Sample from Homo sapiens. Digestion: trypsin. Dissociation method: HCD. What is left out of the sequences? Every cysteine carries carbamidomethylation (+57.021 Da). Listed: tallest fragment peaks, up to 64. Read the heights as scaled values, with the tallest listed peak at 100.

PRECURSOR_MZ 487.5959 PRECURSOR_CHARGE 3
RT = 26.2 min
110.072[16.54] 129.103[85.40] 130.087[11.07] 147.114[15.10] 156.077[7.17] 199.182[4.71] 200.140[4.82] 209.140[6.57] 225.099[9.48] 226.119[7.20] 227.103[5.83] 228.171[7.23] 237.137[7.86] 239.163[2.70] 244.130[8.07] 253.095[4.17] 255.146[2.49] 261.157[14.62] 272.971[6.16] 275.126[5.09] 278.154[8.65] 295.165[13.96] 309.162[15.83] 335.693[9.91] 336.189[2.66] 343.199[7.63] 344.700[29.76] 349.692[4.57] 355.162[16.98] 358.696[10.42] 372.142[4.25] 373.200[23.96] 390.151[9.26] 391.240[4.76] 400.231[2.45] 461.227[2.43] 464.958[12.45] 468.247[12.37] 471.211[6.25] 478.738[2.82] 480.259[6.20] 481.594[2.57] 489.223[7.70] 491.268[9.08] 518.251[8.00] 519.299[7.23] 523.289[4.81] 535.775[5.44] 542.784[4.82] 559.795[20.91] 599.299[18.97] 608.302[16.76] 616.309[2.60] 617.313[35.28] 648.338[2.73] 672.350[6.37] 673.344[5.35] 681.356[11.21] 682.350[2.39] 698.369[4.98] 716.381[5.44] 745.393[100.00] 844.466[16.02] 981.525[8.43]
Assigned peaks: 745.39: y6, 129.10: y1-H2O, 617.31: b5, 373.20: y6++, 559.80: y9++, 355.16: internal-PEQ, 608.30: y10-H2O++, 110.07: imm(H), 844.47: y7, 309.16: b5++, 147.11: y1, 468.25: internal-PEQL, 681.36: y11++, 130.09: y1-NH3, 358.70: b6++, 225.10: internal-N[+0.9840]H-CO, 390.15: internal-N[+0.9840]HH, 491.27: y8++, 278.15: y2, 981.53: y8, 244.13: internal-KN[+0.9840], 518.25: internal-KN[+0.9840]HH, 237.14: internal-HV, 489.22: internal-N[+0.9840]HHV, 343.20: b3, 228.17: b2, 519.30: y4, 209.14: internal-HV-CO, 672.35: y11-H2O++, 480.26: b4, 227.10: internal-PE, 535.78: b9++, 716.38: b6, 275.13: internal-HH, 698.37: b6-H2O, 391.24: y3, 349.69: b6-H2O++, 253.10: internal-N[+0.9840]H, 648.34: y5, 481.59: precursor-H2O+++
Ranking: {"VKN[+0.9840]HHVPEQLMK": "99%"}
PTMs: deamidation on N3
Chemical formula: C64H105N19O18S
Calculated mass: 1459.7606 Da
Precursor error: +3.6 ppm
Protein match: Cadherin-19 (CDH19, Q9H159)
Species: Homo sapiens
Observed mass: 1459.766 Da